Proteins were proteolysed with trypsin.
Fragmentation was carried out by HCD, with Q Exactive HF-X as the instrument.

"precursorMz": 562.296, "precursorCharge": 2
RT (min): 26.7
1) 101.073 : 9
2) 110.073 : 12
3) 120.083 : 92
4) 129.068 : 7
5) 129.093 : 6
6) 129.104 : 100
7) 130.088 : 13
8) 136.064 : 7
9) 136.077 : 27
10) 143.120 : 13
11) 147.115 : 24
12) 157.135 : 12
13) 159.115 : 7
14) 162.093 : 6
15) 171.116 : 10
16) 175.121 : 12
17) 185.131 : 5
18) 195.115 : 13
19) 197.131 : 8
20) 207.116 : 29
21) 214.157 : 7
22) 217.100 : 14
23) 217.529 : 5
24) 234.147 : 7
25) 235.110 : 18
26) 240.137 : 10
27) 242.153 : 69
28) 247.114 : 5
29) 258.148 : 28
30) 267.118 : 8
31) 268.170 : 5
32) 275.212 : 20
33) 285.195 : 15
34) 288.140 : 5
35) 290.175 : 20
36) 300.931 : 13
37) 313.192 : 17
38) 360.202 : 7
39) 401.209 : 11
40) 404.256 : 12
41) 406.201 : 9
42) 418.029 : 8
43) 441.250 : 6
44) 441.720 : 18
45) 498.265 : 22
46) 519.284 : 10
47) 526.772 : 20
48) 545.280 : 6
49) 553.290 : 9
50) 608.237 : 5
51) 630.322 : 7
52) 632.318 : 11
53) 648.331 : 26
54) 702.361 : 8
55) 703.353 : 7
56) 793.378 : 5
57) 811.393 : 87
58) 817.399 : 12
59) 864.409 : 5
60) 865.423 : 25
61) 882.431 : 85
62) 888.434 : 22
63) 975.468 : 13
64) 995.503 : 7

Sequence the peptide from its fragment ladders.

With m/z 562.296 and charge 2+, the precursor has a neutral mass of 1122.577 Da.

The y-ion series, read from the C-terminus, with a start of 19.018 (water plus a proton):
y1 147.115: +128.097 = K
y2 275.212: +128.097 = K
y3 404.256: +129.044 = E
y4 519.284: +115.028 = D
y5 648.331: +129.047 = E
y6 811.393: +163.062 = Y
y7 882.431: +71.038 = A
Intact peptide (MH+) less the final y ion: 241.15 = possibly L/I + Q (order not shown)

From a start of one proton (1.007), the b ions read from the N-terminal end:
b(n) 129.068: +128.061 = possibly Q, or A + G (order not shown)
b(n) 242.153: +113.085 = L/I
b(n) 313.192: +71.039 = A

The steps fix <128.061>LAYEDEKK, where a mass stands for residues that they leave open. I and L are not distinguished.

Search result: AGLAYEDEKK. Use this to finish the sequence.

AG weighs 128.059, for the gap of 128.061.
The whole peptide comes to 1122.556 Da, against 1122.577 measured.

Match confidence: 90%
Peaks accounted for:
101.073,a2
129.068,b2
129.104,y1-H2O
130.088,y1-NH3
136.077,imm Y
143.120,internal GL-CO
147.115,y1
157.135,internal LA-CO
171.116,internal GL
185.131,internal LA
207.116,internal AY-CO
214.157,a3
235.110,internal AY
240.137,internal EK-H2O
242.153,b3
258.148,internal EK
275.212,y2
285.195,a4
313.192,b4
404.256,y3
406.201,y6++
441.720,y7++
498.265,y8++
519.284,y4
526.772,y9++
553.290,precursor-H2O++
630.322,y5-H2O
648.331,y5
793.378,y6-H2O
811.393,y6
882.431,y7